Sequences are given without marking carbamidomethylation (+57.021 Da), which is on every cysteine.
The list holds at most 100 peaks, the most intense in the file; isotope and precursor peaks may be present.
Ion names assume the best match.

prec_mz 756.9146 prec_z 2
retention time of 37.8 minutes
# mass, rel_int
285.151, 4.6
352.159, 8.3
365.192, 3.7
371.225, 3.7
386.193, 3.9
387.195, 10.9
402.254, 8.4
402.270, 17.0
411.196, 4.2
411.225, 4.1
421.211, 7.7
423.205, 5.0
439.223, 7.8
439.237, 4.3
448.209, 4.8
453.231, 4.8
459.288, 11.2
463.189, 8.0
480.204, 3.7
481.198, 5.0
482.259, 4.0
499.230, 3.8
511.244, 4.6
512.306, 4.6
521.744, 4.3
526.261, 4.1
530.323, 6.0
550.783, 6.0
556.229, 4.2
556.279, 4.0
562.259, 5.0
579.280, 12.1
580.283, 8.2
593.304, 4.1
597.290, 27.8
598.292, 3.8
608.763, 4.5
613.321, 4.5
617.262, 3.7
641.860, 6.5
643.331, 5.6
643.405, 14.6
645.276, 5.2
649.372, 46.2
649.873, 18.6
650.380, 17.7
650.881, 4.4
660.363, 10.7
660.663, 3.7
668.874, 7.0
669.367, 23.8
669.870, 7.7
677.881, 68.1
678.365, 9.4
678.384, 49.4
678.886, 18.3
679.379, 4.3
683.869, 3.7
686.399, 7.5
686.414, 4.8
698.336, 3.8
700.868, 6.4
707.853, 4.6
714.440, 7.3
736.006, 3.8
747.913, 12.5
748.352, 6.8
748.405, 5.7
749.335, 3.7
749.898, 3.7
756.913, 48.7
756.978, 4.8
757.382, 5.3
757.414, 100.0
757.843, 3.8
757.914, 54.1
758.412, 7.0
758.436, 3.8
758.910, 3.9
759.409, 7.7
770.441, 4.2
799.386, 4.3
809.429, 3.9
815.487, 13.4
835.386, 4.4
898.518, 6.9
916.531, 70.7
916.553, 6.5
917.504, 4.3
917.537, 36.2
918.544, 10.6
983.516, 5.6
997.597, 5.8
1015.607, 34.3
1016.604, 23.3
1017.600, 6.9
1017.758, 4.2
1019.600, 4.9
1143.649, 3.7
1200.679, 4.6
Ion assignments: 402.270 y4, 459.288 y5, 530.323 y6, 643.405 y7, 714.440 y8, 815.487 y9, 916.553 y10, 1015.607 y11, 1143.649 y12, 1200.679 y13, 649.372 y14^2, 677.881 y15^2, 597.290 b7, 698.336 b8, 799.386 b9, 983.516 b11, 898.518 y10-18, 997.597 y11-18, 668.874 y15-18^2, 669.367 y15-17^2, 352.159 b5-18, 481.198 b6-17, 579.280 b7-18, 747.913 prec-18^2, 748.405 prec-17^2, 756.913 prec^2, 285.151 internal GQV, 580.283 b7-18 isotope, 598.292 b7 isotope, 649.873 y14^2 isotope, 650.380 y14^2 2nd isotope, 650.881 y14^2 3rd isotope, 669.870 y15-17^2 isotope, 678.384 y15^2 isotope, 678.886 y15^2 2nd isotope, 1016.604 y11 isotope, 1017.600 y11 2nd isotope
Putative peptide: SAGPGQVTTALAGAAIK
Confidence: high
Mods: none
Precursor error: -10.6 ppm
Explained intensity: 50%
Backbone bonds with an ion: 12 of 16
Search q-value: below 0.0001

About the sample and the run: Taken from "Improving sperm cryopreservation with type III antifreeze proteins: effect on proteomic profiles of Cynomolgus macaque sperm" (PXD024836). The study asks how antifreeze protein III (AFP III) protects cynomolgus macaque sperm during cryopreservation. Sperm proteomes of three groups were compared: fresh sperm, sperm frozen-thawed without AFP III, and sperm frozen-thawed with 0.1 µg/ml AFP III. Conditions of this sample: organism: Macaca fascicularis; material: sperm. Proteins were proteolysed with trypsin. The peptides were measured on timsTOF Pro.